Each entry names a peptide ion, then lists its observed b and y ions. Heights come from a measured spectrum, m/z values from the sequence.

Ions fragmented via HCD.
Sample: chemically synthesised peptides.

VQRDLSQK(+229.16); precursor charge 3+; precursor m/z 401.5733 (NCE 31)
250.135, 14 b4++
350.193, 3 b6++
376.276, 100 y1
488.293, 27 y6++
499.262, 25 b4
504.334, 38 y2
552.322, 71 y7++
591.366, 18 y3
612.346, 14 b5
699.378, 10 b6

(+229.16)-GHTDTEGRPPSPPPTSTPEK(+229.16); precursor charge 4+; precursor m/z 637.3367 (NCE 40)
212.629, 5 b2++
263.153, 4 b3++
287.192, 7 b1
301.689, 37 y3++
320.666, 18 b4++
352.213, 2 y4++
361.851, 2 b8+++
371.190, 3 b5++
376.276, 50 y1
394.202, 8 b9+++
424.251, 16 b2
435.711, 3 b6++
455.563, 17 b11+++
487.914, 5 b12+++
505.318, 43 y2
520.265, 1 b13+++
525.298, 3 b3
542.273, 14 b8++
543.306, 5 y8++
590.799, 3 b9++
591.832, 1 y9++
602.371, 100 y3
639.325, 2 b10++
640.325, 17 b4
682.841, 92 b11++
703.419, 8 y4
708.365, 2 y18+++
731.368, 4 b12++
741.373, 2 b5
779.894, 4 b13++
790.451, 10 y5
828.421, 1 b14++
838.962, 3 y14++
870.415, 9 b6
878.944, 5 b15++
891.498, 7 y6
903.483, 3 y15++
922.460, 3 b16++
927.437, 2 b7
954.007, 1 y16++
972.984, 1 b17++
988.551, 7 y7
1083.538, 2 b8
1277.644, 1 b10

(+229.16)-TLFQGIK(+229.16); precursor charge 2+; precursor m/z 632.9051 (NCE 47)
331.218, 100 b1
376.276, 67 y1
444.302, 72 b2
489.360, 12 y2
546.381, 42 y3
591.370, 29 b3
674.440, 17 y4
719.429, 21 b4
776.450, 19 b5
821.508, 12 y5
934.592, 5 y6

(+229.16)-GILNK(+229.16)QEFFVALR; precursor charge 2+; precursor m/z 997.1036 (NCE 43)
175.119, 86 y1
287.192, 100 b1
288.203, 15 y2
359.240, 17 y3
400.276, 73 b2
458.309, 12 y4
513.360, 34 b3
556.863, 14 b6++
605.377, 11 y5
621.385, 55 b7++
627.403, 28 b4
683.906, 2 y9++
694.919, 43 b8++
752.445, 29 y6
768.453, 25 b9++
797.469, 2 y11++
817.987, 6 b10++
853.506, 6 b11++
854.011, 4 y12++
881.488, 10 y7
910.048, 3 b12++
984.661, 6 b5
1009.547, 10 y8
1112.719, 4 b6
1241.762, 5 b7
1366.804, 4 y9
1388.830, 2 b8
1480.847, 5 y10
1593.931, 3 y11